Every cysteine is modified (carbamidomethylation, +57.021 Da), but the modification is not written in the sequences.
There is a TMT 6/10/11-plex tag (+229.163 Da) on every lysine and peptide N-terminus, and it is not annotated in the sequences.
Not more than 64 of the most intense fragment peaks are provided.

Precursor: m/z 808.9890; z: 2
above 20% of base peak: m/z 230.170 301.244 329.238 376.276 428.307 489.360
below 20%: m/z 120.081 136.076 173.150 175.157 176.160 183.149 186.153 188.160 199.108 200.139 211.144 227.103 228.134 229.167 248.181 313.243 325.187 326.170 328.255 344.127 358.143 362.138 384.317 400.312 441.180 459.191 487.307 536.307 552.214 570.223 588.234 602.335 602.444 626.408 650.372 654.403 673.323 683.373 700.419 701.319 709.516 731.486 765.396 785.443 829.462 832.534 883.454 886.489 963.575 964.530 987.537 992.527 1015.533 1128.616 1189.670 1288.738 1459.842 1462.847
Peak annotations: 376.276 -> y1 +K, 489.360 -> y2 +L, 602.444 -> y3 +I, 731.486 -> y4 +E, 832.534 -> y5 +T, 963.575 -> y6 +M, 1189.670 -> y8 +PE, 1288.738 -> y9 +V, 329.238 -> b1 +V, 428.307 -> b2 +V, 654.403 -> b4 +PE, 785.443 -> b5 +M, 886.489 -> b6 +T, 1015.533 -> b7 +E, 1128.616 -> b8 +I, 301.244 -> a1, 400.312 -> a2, 626.408 -> a4, 987.537 -> a7, 199.108 -> int. PE-CO, 227.103 -> int. PE, 326.170 -> int. VPE, 344.127 -> int. EMT-H2O, 358.143 -> int. PEM, 362.138 -> int. EMT, 459.191 -> int. PEMT, 588.234 -> int. PEMTE, 701.319 -> int. PEMTEI, 230.170 -> tag ion
Leading candidate: VVPEMTEILK
Estimated probability: 99%
Modifications: only the fixed ones | Chemical formula: C68[13C]8H131N13[15N]2O20S | Calculated monoisotopic mass: 1615.9625 Da | Mass error: +0.6 ppm | Explained intensity: 78% | Bond coverage: 8 of 9 | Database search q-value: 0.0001 | Species: Mus musculus | Precursor neutral mass: 1615.963 Da | Residues the ladder does not order: P3-E4

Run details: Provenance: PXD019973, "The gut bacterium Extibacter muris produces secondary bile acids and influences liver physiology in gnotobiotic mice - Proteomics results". The origin of the sample is Mus musculus. Sample conditions: material: liver. The protein sample was treated with trypsin for digestion. The mass spectrometer used for acquisition was Q Exactive HF.